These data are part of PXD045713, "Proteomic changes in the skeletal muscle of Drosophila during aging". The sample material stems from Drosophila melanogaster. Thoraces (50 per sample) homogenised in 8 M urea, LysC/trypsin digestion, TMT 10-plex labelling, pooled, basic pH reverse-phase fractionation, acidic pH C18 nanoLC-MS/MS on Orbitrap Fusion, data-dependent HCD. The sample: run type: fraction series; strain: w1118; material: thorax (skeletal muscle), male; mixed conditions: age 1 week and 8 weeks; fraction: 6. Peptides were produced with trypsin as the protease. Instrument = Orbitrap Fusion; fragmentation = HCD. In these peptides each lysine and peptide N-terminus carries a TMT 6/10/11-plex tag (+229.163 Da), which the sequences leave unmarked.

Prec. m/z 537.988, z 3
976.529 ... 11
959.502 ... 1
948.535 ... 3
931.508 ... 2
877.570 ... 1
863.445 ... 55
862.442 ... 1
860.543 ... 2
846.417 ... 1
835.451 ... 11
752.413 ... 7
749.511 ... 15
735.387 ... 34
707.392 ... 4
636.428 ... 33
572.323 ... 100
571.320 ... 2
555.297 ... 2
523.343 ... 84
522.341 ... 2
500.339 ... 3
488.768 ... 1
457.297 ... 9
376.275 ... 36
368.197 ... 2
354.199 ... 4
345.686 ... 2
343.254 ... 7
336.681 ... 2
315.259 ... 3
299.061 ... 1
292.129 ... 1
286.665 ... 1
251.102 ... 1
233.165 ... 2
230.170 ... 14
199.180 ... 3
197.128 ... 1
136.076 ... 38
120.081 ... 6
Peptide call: INDYQLLFK [very strong, 99%]
Formula: C71[13C]8H124N14[15N]2O19; Calculated mass: 1610.9438 Da; Cleavages seen: 8 of 8; Observed mass: 1610.942 Da; Residues the ladder does not order: none
Peak labels:
* 120.081 = F immonium
* 136.076 = Y immonium
* 230.170 = intact tag
* 292.129 = internal YQ
* 315.259 = a1
* 343.254 = b1
* 376.275 = y1
* 457.297 = b2
* 523.343 = y2
* 555.297 = b3-NH3
* 572.323 = b3
* 636.428 = y3
* 707.392 = a4
* 735.387 = b4
* 749.511 = y4
* 835.451 = a5
* 846.417 = b5-NH3
* 860.543 = y5-NH3
* 863.445 = b5
* 877.570 = y5
* 948.535 = a6
* 959.502 = b6-NH3
* 976.529 = b6